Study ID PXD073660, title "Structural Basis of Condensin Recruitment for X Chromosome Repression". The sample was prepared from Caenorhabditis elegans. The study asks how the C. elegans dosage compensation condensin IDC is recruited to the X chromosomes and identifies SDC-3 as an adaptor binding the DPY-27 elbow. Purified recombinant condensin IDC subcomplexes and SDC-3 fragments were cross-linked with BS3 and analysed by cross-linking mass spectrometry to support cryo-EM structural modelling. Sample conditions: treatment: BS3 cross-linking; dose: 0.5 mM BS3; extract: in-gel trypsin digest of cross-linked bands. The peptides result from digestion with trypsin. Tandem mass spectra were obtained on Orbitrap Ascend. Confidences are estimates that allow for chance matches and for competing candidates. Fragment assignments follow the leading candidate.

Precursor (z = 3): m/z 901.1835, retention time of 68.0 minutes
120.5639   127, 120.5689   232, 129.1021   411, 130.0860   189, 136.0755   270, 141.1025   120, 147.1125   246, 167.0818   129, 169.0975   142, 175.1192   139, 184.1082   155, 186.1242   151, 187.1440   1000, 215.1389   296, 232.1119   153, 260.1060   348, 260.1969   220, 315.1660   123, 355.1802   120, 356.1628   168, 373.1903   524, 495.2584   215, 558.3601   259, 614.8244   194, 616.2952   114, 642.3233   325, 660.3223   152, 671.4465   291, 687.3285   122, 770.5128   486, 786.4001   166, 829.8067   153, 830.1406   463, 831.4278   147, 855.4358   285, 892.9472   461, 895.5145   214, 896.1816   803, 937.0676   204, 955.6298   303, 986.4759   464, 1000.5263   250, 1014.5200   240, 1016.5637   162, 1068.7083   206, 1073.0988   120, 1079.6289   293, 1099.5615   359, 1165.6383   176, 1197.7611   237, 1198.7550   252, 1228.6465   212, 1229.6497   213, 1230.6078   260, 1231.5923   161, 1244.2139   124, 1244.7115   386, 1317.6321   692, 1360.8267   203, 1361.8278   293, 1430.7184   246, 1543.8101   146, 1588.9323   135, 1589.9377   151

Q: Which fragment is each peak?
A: 129.10 y1-H2O, 130.09 y1-NH3, 136.08 imm(Y), 147.11 y1, 187.14 y3 2+, 215.14 b2, 260.20 y2, 558.36 y5, 614.82 b12 2+, 660.32 b6, 671.45 y6, 770.51 y7, 829.81 y22 3+, 895.51 precursor-NH3 3+, 955.63 y8, 1000.53 b10, 1068.71 y9, 1197.76 y10, 1198.76 y10 M+1, 1228.65 b12, 1229.65 b12 M+1, 1244.21 y22 2+, 1360.83 y11, 1361.83 y11 M+1, 1588.93 y13, 1589.94 y13 M+1

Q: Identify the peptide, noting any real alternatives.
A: TISDKDGIAVIDLYELK(+57.02)VLNALLK
How sure: 90%